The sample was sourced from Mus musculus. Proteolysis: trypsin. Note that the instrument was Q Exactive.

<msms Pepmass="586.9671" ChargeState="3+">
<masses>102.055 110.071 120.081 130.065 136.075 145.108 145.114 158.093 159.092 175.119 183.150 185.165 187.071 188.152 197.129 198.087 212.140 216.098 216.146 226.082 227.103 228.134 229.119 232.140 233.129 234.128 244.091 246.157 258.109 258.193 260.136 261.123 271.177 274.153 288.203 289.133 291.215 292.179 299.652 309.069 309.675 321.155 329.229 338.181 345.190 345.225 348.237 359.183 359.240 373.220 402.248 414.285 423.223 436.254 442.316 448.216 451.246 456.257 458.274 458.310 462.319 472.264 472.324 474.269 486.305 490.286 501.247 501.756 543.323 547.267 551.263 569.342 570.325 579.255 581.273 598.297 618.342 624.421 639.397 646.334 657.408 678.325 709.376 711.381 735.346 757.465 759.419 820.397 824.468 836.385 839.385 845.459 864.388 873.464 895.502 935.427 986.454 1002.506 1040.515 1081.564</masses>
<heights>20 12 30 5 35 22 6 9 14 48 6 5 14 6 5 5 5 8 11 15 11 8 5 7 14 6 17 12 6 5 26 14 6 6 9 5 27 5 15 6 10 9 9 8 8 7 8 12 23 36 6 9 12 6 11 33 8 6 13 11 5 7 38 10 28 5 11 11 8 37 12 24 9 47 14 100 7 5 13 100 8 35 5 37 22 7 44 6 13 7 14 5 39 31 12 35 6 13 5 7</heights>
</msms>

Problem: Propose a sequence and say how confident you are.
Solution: [iTRAQ4plex]-SSEMVGEALLPYYR
Estimated probability: 99%
Next best: none close

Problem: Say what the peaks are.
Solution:
ion	m/z
immonium E	102.06
immonium Y	136.08
tag ion	145.11
y1-NH3+	158.09
y1+	175.12
b1+	232.14
internal GEA	258.11
y4++	299.65
y2-NH3+	321.16
y2+	338.18
b3+	448.22
y3+	501.25
a4+	551.26
b4+	579.26
y4-NH3+	581.27
y4+	598.30
b5+	678.33
y5+	711.38
b6+	735.35
y6+	824.47
b7+	864.39
y7+	895.50
b8+	935.43
y9+	1081.56

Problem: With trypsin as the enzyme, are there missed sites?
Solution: No, none.

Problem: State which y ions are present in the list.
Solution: y1, y2, y3, y4, y5, y6, y7 and y9.